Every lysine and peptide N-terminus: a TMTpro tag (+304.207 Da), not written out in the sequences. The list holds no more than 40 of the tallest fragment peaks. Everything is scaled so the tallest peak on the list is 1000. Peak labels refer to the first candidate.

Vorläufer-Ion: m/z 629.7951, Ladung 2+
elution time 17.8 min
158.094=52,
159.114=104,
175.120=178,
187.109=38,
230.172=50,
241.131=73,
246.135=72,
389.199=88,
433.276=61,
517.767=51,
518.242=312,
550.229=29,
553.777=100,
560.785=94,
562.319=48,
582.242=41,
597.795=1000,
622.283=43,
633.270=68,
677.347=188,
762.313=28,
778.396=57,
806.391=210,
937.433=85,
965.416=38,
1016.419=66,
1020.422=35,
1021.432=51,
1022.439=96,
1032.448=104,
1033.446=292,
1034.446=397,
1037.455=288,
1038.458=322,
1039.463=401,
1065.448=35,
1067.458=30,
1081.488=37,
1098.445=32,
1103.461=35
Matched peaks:
ion	m/z
y1	175.120
y4	582.242
b1	433.276
b2	562.319
b3	677.347
b4	806.391
b5	937.433
y1-NH3	158.094
y3-CH4SO	389.199
y4-CH4SO	518.242
y5-CH4SO	633.270
y6-CH4SO	762.313
a4	778.396
p-CH4SO 2+	597.795
Best candidate: QEDEMM(+15.99)R
Match confidence: 95%
Close rivals: QEDEM(+15.99)MR (prob. 5%)
The site of the modification is ambiguous.
Precursor error: +8.1 ppm
Intensity explained: 45%
Cleavages seen: 6 of 6
Protein: Actin-related protein 2/3 complex subunit 3 (Arpc3, Q9JM76)
Protein's organism: Mus musculus
Residues whose order the peaks leave open: none

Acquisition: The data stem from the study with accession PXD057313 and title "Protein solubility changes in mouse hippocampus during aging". This one is from Mus musculus. Conditions of this sample: run type: fraction series; material: hippocampus; fraction: 7. Digestion enzyme: trypsin. Precursors were fragmented using HCD; instrument: Orbitrap Exploris 480.